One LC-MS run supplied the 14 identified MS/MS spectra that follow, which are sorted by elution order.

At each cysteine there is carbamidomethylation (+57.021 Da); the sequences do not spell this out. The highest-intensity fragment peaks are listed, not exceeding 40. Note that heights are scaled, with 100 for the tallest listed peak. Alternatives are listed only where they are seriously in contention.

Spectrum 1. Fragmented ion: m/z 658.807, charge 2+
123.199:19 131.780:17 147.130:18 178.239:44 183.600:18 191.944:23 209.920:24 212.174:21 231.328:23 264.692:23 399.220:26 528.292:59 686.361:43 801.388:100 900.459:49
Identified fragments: 528.292 y6, 686.361 y8, 801.388 y9, 900.459 y10
Ranking:
- ESAEVDSAPAAGGR (90%)

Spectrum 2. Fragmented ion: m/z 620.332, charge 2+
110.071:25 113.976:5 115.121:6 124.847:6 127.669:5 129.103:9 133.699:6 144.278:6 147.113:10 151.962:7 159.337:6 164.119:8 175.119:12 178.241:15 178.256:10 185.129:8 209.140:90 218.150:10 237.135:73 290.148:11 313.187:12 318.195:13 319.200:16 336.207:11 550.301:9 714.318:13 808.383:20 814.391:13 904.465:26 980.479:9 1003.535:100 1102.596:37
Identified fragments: 147.113 y1, 218.150 y2, 319.200 y3, 904.465 y8, 1003.535 y9, 1102.596 y10, 237.135 b2, 336.207 b3, 550.301 b5, 808.383 b7, 129.103 y1-H2O, 318.195 b3-H2O, 209.140 a2, 110.071 H immonium
Ranking:
- HVVVDEELTAK (99%)

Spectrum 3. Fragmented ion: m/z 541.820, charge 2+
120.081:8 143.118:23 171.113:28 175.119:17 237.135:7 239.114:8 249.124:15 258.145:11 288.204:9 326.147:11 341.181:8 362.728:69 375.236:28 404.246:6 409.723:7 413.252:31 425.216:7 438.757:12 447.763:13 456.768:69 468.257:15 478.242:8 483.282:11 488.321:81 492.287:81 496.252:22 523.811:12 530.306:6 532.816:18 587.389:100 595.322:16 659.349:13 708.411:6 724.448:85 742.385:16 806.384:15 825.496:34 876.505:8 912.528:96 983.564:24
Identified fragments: 175.119 y1, 288.204 y2, 375.236 y3, 488.321 y4, 587.389 y5, 724.448 y6, 362.728 y6^2, 825.496 y7, 413.252 y7^2, 912.528 y8, 456.768 y8^2, 983.564 y9, 492.287 y9^2, 171.113 b2, 258.145 b3, 496.252 b5, 595.322 b6, 708.411 b7, 404.246 y7-H2O^2, 447.763 y8-H2O^2, 483.282 y9-H2O^2, 341.181 b4-H2O, 478.242 b5-H2O, 143.118 a2, 468.257 a5, 532.816 prec-H2O^2, 237.135 internal-HV, 239.114 internal-TH, 326.147 internal-STH, 425.216 internal-STHV
Ranking:
- VASTHVLSLR (99%)

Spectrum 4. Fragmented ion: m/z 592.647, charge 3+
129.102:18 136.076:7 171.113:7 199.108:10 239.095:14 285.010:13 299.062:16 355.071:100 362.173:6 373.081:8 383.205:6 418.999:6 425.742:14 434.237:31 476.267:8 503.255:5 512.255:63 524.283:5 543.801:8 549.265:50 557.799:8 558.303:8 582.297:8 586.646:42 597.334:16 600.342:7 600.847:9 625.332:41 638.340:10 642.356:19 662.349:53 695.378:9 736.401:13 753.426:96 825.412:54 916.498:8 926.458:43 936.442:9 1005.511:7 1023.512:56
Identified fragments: 434.237 y4, 549.265 y5, 662.349 y6, 825.412 y7, 926.458 y8, 1023.512 y9, 383.205 b3, 625.332 b5, 753.426 b6, 425.742 b7^2, 476.267 b8^2, 557.799 b9^2, 1005.511 y9-H2O, 503.255 y9-H2O^2, 736.401 b6-NH3, 597.334 a5, 586.646 prec-H2O^3, 171.113 internal-PT-CO, 199.108 internal-PT, 362.173 internal-PTY, 136.076 Y immonium, 558.303 b9^2+i
Ranking:
- RPEELKPTYLDTTGR (99%)

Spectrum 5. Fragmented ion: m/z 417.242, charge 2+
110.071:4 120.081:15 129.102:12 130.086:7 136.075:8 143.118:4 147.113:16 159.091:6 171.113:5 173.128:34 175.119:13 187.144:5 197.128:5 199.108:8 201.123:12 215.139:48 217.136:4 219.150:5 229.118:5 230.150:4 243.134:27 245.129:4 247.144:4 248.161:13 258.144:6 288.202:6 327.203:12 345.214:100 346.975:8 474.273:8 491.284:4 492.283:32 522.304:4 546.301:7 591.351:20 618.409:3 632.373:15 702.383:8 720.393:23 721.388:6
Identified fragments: 147.113 y1, 248.161 y2, 345.214 y3, 492.283 y4, 591.351 y5, 720.393 y6, 243.134 b2, 129.102 y1-H2O, 130.086 y1-NH3, 230.150 y2-H2O, 327.203 y3-H2O, 474.273 y4-H2O, 702.383 y6-H2O, 215.139 a2, 171.113 internal-PT-CO, 199.108 internal-PT, 201.123 internal-EV-CO, 217.136 internal-FP-CO, 219.150 internal-VF-CO, 229.118 internal-EV, 245.129 internal-FP, 247.144 internal-VF, 120.081 F immonium
Ranking:
- LEVFPTK (99%)

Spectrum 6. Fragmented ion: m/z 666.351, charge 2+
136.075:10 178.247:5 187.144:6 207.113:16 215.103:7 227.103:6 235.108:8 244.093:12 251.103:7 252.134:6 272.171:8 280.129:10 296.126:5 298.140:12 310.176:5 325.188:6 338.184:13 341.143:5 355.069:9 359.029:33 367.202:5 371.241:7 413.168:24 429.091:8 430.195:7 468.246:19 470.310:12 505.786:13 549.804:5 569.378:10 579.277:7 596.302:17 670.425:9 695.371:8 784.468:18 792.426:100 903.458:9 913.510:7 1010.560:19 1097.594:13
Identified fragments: 272.171 y2, 371.241 y3, 470.310 y4, 569.378 y5, 670.425 y6, 784.468 y7, 913.510 y8, 1010.560 y9, 505.786 y9^2, 1097.594 y10, 235.108 b2, 207.113 a2, 136.075 Y immonium
Ranking:
- AYSPENTVVVPR (99%)

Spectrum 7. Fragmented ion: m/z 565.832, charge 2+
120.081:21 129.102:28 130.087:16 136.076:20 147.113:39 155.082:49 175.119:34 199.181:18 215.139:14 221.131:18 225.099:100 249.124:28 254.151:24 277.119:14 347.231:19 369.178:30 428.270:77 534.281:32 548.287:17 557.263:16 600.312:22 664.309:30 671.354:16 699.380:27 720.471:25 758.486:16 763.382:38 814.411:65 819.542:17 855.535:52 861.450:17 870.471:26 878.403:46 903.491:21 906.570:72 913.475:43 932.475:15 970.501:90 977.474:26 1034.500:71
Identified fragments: 147.113 y1, 347.231 y3, 720.471 y6, 819.542 y7, 906.570 y8, 225.099 b2, 671.354 b6, 129.102 y1-H2O, 130.087 y1-NH3, 120.081 F immonium
Ranking:
- SHSVFLITVK (99%)

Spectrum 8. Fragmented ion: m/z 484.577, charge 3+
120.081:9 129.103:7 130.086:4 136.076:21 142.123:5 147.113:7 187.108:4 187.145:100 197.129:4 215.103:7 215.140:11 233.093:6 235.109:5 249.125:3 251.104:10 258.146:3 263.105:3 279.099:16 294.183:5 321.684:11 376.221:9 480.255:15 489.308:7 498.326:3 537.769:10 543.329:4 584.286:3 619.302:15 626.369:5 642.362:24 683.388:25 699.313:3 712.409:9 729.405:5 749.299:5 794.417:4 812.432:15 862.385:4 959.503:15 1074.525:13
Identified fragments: 147.113 y1, 376.221 y3, 489.308 y4, 626.369 y5, 683.388 y6, 812.432 y7, 959.503 y8, 480.255 y8^2, 1074.525 y9, 537.769 y9^2, 619.302 y10^2, 215.140 b2, 129.103 y1-H2O, 130.086 y1-NH3, 258.146 y2-NH3, 794.417 y7-H2O, 197.129 b2-H2O, 187.145 a2, 235.109 internal-DF-CO, 251.104 internal-YD-CO, 263.105 internal-DF, 279.099 internal-YD, 120.081 F immonium, 136.076 Y immonium
Ranking:
- TIYDFEGHLTQK (99%)

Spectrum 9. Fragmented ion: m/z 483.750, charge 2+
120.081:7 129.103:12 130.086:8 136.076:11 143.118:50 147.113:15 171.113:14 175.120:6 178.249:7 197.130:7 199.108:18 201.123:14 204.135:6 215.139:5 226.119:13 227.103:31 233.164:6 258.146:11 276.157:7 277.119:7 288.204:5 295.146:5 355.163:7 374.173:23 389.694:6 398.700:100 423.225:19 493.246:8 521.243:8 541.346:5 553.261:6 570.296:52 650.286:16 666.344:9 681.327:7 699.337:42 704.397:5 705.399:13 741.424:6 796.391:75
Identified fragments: 147.113 y1, 276.157 y2, 423.225 y3, 570.296 y4, 699.337 y5, 796.391 y6, 398.700 y6^2, 171.113 b2, 129.103 y1-H2O, 130.086 y1-NH3, 258.146 y2-H2O, 681.327 y5-H2O, 389.694 y6-H2O^2, 143.118 a2, 199.108 internal-PE-CO, 227.103 internal-PE, 277.119 internal-EF, 295.146 internal-FF, 374.173 internal-PEF, 521.243 internal-PEFF, 650.286 internal-PEFFE, 120.081 F immonium
Ranking:
- GLPEFFEK (99%)

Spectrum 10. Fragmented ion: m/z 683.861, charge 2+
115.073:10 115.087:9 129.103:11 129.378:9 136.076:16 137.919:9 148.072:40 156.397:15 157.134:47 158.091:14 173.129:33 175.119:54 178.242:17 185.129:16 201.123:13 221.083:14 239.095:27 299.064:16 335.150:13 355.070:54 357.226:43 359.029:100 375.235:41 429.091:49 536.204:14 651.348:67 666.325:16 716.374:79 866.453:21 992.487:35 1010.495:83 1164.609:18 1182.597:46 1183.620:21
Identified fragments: 175.119 y1, 375.235 y3, 651.348 y5, 1010.495 y8, 201.123 b2, 357.226 b3, 716.374 b6, 992.487 b8, 158.091 y1-NH3, 173.129 a2
Ranking:
- SLRPFDFESIR (99%)

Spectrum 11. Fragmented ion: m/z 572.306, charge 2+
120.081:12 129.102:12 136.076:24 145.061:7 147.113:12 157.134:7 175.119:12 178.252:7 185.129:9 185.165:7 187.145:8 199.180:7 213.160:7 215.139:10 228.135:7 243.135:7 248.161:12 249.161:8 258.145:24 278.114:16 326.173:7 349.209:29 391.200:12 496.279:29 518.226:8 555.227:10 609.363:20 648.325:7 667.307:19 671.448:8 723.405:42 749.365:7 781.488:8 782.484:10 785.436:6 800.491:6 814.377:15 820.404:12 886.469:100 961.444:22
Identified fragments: 147.113 y1, 248.161 y2, 349.209 y3, 496.279 y4, 609.363 y5, 723.405 y6, 886.469 y7, 145.061 b2, 258.145 b3, 129.102 y1-H2O, 518.226 b5-NH3, 228.135 internal-NL, 278.114 internal-YN, 391.200 internal-IYN, 120.081 F immonium, 136.076 Y immonium
Ranking:
- SGIYNLFTTK (99%)

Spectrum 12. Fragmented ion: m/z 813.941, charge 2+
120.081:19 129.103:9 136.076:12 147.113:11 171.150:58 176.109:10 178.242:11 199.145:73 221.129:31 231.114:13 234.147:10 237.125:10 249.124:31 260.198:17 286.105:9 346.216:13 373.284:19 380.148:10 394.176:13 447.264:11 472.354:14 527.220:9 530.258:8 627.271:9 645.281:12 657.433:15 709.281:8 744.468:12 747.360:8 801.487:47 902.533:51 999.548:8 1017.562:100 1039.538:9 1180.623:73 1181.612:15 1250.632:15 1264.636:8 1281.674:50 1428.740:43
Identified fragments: 147.113 y1, 260.198 y2, 373.284 y3, 472.354 y4, 657.433 y6, 744.468 y7, 801.487 y8, 902.533 y9, 1017.562 y10, 1180.623 y11, 1281.674 y12, 1428.740 y13, 199.145 b2, 346.216 b3, 447.264 b4, 129.103 y1-H2O, 999.548 y10-H2O, 1264.636 y12-NH3, 171.150 a2, 221.129 internal-FT-CO, 231.114 internal-FT-H2O, 249.124 internal-FT, 380.148 internal-TYD, 527.220 internal-FTYD, 120.081 F immonium, 136.076 Y immonium
Ranking:
- VVFTYDTGSGQVIIK (99%)

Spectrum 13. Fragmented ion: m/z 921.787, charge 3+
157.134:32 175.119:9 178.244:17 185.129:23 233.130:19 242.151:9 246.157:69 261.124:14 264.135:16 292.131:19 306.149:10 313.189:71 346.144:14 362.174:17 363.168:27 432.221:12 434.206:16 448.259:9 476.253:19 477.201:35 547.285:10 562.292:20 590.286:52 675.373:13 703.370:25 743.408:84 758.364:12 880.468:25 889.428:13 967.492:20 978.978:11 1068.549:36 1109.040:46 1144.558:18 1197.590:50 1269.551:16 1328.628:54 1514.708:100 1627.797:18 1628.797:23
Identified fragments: 175.119 y1, 246.157 y2, 432.221 y4, 743.408 y7, 880.468 y8, 967.492 y9, 1068.549 y10, 1197.590 y11, 1328.628 y12, 1514.708 y13, 1627.797 y14, 978.978 y17^2, 1109.040 y19^2, 1144.558 y20^2, 185.129 b2, 313.189 b3, 476.253 b4, 547.285 b5, 590.286 y11-H2O^2, 157.134 a2, 448.259 a4, 233.130 internal-PY-CO, 242.151 internal-IQ, 261.124 internal-PY, 264.135 internal-QY-CO, 292.131 internal-QY, 362.174 internal-PYT, 363.168 internal-QYA, 477.201 internal-PYTD, 703.370 internal-PYTDLI, 1628.797 y14+i
Ranking:
- AIQYAPYTDLIWMETSHPTIADAR (99%)

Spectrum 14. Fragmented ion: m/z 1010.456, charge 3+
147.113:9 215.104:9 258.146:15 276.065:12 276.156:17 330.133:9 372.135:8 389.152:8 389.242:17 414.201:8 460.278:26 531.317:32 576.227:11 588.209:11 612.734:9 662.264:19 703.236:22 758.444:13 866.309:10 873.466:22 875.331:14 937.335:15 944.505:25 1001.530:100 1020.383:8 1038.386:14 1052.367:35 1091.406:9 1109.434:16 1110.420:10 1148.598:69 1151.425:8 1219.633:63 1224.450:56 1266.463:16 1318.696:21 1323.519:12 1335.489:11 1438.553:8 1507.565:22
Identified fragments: 147.113 y1, 276.156 y2, 389.242 y3, 460.278 y4, 531.317 y5, 758.444 y7, 873.466 y8, 944.505 y9, 1001.530 y10, 1148.598 y11, 1219.633 y12, 1318.696 y13, 875.331 b8, 1038.386 b9, 1109.434 b10, 1224.450 b11, 1323.519 b12, 1438.553 b13, 258.146 y2-H2O, 1020.383 b9-H2O, 1091.406 b10-H2O, 215.104 internal-DV, 276.065 internal-DC, 330.133 internal-DVD, 372.135 internal-PCN, 389.152 internal-DCL, 414.201 internal-ADNI, 588.209 internal-PCNSE, 703.236 internal-PCNSED
Ranking:
- TAPCNSEDYADVDCLVAFGADNIAAIEK (99%)

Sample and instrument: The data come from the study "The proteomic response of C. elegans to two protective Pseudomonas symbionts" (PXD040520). The sample under study is from Caenorhabditis elegans. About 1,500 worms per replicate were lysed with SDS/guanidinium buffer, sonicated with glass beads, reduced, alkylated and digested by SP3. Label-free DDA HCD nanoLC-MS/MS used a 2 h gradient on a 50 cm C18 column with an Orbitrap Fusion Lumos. The proteins underwent trypsin digestion. The fragmentation method was HCD, and the measurements were made on Orbitrap Fusion Lumos.